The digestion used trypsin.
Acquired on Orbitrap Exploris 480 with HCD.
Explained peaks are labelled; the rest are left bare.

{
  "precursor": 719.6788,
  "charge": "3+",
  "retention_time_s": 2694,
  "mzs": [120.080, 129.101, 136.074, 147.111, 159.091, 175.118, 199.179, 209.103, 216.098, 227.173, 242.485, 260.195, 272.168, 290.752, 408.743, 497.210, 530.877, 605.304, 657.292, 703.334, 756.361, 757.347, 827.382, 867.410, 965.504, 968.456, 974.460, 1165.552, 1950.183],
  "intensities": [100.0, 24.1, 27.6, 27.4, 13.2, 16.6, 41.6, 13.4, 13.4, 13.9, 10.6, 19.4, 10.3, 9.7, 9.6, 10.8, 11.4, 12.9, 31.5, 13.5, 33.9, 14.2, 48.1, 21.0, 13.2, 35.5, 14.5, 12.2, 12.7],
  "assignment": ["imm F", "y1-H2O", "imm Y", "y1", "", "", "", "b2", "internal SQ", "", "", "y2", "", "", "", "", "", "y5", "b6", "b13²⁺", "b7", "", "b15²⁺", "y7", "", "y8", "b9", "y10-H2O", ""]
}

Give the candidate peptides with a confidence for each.
AHYDGIVAFSQTDFTEDLK
P(correct): 0.99

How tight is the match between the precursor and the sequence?
Compared with the calculated m/z (719.6760), the error amounts to +3.9 ppm.